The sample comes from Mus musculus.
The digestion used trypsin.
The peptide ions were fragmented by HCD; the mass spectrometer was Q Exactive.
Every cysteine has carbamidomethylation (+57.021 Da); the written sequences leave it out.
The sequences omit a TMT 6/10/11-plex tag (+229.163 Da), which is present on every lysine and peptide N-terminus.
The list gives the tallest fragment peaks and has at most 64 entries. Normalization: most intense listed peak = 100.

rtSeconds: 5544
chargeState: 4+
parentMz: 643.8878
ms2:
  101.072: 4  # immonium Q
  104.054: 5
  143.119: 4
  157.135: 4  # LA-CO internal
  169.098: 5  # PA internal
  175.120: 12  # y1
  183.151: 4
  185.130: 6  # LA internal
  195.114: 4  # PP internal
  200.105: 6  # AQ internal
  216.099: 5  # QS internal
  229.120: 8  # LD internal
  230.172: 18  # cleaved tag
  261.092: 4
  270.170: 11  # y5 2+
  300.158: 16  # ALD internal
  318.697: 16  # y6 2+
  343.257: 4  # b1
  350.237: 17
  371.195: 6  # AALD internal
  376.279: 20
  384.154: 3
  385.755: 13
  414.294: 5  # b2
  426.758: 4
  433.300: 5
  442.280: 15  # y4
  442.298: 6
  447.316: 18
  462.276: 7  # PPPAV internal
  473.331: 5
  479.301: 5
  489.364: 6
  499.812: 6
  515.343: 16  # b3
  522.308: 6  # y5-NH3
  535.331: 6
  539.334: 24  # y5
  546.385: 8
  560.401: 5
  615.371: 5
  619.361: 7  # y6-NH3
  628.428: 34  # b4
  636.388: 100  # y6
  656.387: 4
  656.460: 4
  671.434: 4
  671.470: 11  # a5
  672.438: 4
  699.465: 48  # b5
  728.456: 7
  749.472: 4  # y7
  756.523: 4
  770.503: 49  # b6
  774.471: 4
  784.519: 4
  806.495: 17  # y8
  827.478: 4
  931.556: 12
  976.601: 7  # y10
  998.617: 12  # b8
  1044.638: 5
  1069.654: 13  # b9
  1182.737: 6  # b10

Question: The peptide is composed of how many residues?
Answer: Residue count: 24.

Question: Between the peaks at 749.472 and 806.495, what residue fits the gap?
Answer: Observed difference: 57.023. Matching residue: glycine (G). Residue mass: 57.021.

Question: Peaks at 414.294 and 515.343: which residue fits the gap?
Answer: The two peaks differ by 101.049; this matches threonine (T), residue mass 101.048.

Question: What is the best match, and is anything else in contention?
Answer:
- LATLAALDALAQSQGLGLPPPAVR [0.90]

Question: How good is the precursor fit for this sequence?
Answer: Since the calculated m/z is 643.8811, the error works out to +10.5 ppm.

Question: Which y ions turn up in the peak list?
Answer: y1, y4, y5, y6, y7, y8 and y10.